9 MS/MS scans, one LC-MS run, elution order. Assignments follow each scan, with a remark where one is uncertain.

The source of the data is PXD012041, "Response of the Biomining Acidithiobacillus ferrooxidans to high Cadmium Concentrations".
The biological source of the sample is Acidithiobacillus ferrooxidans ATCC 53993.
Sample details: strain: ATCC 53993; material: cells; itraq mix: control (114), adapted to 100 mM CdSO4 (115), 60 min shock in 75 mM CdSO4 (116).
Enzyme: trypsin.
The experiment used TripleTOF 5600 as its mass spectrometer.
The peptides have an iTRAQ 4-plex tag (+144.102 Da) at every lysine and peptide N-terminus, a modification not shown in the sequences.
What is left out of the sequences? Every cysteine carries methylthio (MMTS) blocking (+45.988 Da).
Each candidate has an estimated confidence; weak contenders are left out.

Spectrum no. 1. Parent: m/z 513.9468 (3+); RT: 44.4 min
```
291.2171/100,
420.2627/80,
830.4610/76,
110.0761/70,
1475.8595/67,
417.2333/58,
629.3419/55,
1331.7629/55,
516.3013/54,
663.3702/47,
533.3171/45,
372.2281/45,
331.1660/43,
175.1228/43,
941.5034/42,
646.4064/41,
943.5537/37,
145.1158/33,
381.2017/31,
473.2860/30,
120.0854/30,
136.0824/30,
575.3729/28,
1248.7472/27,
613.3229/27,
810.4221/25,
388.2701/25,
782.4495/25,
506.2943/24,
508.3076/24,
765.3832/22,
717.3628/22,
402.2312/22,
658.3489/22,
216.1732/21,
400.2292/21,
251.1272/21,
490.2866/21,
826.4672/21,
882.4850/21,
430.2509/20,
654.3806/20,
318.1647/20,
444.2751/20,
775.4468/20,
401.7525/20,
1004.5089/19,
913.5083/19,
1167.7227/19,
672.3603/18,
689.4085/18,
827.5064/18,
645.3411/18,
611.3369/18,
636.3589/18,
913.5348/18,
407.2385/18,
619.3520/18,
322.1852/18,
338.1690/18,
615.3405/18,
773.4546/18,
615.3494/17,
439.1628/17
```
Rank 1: none found

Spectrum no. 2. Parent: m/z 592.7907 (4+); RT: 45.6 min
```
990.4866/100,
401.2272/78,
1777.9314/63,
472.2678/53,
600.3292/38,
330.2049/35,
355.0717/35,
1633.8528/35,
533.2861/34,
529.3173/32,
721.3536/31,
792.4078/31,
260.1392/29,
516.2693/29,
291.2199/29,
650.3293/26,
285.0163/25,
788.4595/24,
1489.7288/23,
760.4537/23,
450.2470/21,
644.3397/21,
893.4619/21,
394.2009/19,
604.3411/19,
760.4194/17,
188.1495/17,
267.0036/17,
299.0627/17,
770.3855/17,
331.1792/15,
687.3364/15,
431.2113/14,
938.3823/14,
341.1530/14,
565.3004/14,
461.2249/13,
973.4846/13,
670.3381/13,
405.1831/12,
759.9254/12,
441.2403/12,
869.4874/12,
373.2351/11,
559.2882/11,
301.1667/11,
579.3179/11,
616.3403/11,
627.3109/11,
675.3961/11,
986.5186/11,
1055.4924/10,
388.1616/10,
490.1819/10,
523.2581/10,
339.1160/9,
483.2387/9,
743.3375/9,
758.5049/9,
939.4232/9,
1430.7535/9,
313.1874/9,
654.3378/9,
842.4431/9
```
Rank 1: no reliable match

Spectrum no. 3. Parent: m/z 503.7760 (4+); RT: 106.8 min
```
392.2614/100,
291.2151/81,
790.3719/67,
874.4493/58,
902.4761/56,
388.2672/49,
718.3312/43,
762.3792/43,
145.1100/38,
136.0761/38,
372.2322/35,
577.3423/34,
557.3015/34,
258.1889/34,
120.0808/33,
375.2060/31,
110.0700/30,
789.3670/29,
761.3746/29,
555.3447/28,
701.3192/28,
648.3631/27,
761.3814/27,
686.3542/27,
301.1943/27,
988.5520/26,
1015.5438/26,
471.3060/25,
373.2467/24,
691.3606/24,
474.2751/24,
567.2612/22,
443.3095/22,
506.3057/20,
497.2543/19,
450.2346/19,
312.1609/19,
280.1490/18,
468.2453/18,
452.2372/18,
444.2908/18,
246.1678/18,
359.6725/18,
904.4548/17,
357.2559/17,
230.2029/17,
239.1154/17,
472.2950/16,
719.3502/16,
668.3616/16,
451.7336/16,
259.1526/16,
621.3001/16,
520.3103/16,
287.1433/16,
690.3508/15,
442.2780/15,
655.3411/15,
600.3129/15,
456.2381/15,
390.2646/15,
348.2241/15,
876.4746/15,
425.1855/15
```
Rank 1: DRGMNALIVYDDLTK
How sure: 0.50
Fragment matches: 136.0761: imm. Y; 145.1100: whole tag; 291.2151: y1; 359.6725: b5 2+; 392.2614: y2; 451.7336: b7 2+; 452.2372: b7 2+ iso1; 456.2381: b3-NH3; 701.3192: b5-NH3; 718.3312: b5; 761.3814: a6; 789.3670: b6; 902.4761: b7; 1015.5438: b8

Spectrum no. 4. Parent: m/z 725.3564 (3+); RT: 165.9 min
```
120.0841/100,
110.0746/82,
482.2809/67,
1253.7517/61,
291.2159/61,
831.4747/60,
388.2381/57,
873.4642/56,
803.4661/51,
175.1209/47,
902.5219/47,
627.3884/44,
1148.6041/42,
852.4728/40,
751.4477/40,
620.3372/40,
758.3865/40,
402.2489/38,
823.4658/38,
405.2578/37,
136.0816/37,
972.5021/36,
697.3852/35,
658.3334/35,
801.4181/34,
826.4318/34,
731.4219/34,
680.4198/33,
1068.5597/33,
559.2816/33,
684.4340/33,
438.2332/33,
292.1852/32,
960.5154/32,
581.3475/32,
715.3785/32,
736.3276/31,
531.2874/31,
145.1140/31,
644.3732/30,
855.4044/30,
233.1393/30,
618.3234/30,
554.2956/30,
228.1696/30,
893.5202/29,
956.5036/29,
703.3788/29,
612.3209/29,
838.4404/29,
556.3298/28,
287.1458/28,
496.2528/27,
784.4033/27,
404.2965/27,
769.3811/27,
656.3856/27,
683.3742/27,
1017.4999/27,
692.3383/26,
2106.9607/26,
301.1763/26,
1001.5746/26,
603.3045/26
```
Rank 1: AEDNARMALNANREDLAR
How sure: 0.40
Fragment matches: 175.1209: y1; 603.3045: y5; 873.4642: y7

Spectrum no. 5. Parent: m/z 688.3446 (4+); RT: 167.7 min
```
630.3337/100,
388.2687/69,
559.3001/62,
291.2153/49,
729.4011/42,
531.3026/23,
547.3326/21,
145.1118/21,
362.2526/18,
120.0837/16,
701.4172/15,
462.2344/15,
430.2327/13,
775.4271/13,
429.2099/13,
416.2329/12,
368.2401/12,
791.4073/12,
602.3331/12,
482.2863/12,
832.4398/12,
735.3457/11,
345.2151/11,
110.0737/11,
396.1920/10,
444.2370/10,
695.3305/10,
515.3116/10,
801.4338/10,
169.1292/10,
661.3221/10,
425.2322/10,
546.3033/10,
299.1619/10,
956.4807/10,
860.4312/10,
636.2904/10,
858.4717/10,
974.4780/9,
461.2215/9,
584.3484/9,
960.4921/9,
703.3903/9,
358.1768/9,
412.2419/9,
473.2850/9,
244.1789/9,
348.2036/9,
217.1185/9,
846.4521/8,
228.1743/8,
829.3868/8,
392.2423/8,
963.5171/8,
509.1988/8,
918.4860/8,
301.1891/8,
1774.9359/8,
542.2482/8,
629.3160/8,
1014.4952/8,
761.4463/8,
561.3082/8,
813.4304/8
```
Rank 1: no reliable match

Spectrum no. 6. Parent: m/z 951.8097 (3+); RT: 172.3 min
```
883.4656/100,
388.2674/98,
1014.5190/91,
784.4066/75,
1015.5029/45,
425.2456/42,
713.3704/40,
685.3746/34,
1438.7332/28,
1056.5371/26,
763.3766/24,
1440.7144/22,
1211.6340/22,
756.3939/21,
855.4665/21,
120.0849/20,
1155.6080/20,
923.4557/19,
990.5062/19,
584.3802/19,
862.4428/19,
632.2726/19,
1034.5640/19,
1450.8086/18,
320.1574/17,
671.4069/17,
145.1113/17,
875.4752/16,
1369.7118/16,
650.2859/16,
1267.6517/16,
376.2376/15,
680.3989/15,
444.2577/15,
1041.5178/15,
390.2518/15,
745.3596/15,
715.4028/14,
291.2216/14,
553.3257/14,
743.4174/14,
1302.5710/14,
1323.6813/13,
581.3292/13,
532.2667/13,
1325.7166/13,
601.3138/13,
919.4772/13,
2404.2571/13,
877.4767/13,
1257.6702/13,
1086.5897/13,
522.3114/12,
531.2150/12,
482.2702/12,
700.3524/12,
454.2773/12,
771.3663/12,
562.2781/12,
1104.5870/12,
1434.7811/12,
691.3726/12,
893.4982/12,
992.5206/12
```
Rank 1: no peptide assigned

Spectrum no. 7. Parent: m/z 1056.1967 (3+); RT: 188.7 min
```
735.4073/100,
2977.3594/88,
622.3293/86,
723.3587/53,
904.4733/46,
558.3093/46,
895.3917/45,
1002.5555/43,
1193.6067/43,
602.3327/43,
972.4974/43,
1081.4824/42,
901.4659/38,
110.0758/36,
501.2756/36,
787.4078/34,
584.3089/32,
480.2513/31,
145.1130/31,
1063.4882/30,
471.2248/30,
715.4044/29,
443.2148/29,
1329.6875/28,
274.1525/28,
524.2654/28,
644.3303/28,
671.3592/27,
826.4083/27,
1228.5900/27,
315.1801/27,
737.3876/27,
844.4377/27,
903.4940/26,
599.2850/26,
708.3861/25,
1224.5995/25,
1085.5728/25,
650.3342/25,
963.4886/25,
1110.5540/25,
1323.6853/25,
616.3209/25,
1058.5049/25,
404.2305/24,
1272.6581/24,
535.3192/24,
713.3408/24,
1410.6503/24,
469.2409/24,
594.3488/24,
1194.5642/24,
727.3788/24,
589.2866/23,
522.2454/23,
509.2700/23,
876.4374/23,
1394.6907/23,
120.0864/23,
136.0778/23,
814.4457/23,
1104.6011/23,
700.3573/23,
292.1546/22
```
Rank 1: DIAVDVFPSSPDQQPVRIAQDAVEAAQR
How sure: 0.35
Alternatives: DIEVDVFPSSPGQQPVRIAQDAVEAAQR (0.20)
More than one peptide fits the precursor and some of the fragments.
Fragment matches, assuming the first: 727.3788: y7-NH3; 904.4733: b7; 1058.5049: y10; 1272.6581: b11

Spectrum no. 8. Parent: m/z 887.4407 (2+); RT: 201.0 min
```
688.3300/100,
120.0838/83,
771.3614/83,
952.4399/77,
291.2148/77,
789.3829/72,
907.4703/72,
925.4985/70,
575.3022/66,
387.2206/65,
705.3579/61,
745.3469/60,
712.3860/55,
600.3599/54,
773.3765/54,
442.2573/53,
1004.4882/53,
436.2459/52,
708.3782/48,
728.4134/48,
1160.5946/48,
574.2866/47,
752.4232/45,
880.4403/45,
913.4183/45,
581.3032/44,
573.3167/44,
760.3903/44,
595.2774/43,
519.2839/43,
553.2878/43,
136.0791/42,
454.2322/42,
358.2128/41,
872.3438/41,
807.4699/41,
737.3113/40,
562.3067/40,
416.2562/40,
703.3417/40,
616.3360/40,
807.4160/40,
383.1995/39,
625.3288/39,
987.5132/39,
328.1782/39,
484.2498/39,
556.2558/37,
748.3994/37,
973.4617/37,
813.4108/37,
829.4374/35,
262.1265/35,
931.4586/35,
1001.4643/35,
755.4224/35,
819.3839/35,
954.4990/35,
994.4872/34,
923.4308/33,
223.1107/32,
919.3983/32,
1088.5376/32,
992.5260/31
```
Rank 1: no confident match

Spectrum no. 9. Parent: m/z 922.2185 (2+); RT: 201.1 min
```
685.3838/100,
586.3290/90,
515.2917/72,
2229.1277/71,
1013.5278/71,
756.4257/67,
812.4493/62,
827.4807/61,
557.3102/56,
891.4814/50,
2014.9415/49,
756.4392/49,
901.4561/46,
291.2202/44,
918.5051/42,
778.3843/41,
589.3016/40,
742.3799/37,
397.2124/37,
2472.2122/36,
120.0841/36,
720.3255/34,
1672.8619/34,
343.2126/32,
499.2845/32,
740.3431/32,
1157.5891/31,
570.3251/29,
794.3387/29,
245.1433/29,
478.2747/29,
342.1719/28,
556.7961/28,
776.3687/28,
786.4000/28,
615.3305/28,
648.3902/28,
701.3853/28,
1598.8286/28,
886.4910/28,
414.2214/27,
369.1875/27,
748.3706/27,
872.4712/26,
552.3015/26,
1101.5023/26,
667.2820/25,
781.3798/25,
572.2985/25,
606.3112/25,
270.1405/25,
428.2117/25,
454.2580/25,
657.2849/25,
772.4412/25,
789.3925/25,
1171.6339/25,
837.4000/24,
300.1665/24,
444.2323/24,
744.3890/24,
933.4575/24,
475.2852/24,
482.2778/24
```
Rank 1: not identified